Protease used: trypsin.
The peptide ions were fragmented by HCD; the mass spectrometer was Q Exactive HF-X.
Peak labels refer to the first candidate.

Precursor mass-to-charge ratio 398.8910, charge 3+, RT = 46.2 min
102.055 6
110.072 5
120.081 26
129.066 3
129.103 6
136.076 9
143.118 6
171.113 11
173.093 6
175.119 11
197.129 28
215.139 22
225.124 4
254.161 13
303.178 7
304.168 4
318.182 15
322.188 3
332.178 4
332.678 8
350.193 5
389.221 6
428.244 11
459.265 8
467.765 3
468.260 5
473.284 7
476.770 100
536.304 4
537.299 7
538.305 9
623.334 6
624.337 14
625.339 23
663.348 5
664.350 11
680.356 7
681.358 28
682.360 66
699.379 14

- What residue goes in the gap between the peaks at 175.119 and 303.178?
  Taking the difference yields 128.059, in agreement with glutamine (Q), residue mass 128.059.

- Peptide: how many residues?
  10 residues long.

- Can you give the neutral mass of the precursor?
  1193.651 Da = 3 × (m/z − 1.00728).

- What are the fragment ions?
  {"102.055": "a1+", "143.118": "int. GL-CO", "171.113": "int. GL", "175.119": "y1+", "215.139": "a2+", "225.124": "b2-H2O+", "254.161": "int. PR", "303.178": "y2+", "318.182": "y8+++", "350.193": "y6++", "428.244": "y7++", "467.765": "y8-H2O++", "468.260": "y8-NH3++", "473.284": "y4+", "476.770": "y8++", "699.379": "y6+"}

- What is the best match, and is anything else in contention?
  ELPRPEGLQR
Conf.: 99%
Other contenders: n/a